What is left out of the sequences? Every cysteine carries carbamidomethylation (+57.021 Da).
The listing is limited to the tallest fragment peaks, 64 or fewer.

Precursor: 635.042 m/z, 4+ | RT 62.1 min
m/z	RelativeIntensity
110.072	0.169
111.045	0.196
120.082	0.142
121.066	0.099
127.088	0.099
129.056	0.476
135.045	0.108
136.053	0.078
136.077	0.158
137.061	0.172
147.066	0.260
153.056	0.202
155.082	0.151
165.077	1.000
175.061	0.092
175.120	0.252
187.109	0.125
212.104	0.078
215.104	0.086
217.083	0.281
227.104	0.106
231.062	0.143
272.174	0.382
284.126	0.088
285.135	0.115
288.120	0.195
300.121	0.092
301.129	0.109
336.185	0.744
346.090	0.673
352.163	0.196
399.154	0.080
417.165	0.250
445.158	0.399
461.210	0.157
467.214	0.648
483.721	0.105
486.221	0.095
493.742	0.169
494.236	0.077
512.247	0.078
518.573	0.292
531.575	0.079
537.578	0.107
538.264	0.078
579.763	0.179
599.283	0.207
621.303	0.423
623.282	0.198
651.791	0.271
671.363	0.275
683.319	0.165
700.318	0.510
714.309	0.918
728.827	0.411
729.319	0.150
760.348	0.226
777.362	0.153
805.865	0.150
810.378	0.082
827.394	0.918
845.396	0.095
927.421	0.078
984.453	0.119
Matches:
- LEHSSFPEGPGPGSGDEAN(deam)GPRGER (0.90)
Theoretical neutral mass: 2536.1215 Da; Intensity explained: 35%; Backbone bonds with an ion: 10 of 24; From protein: Spectrin beta chain, non-erythrocytic 2 (SPTBN2, O15020); Species: Homo sapiens; Precursor neutral mass: 2536.139 Da; Stretches of unproven order: L1-E8, G15-D16, E17-N19, G20-E24
Assignments: 175.120 y1 | 671.363 y6 | 336.185 y6^2 | 493.742 y9^2 | 579.763 y11^2 | 623.282 y12^2 | 651.791 y13^2 | 700.318 y14^2 | 467.214 y14^3 | 728.827 y15^2 | 486.221 y15^3 | 777.362 y16^2 | 518.573 y16^3 | 805.865 y17^2 | 537.578 y17^3 | 927.421 b8 | 984.453 b9 | 683.319 b6-H2O | 483.721 b9-H2O^2 | 212.104 internal GPG | 284.126 internal PEG | 110.072 immonium H | 120.082 immonium F

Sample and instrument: Taxonomy: Homo sapiens. The sample: method: Q Exactive, LC-MS/MS. Protease used: trypsin. MS/MS fragmentation: HCD.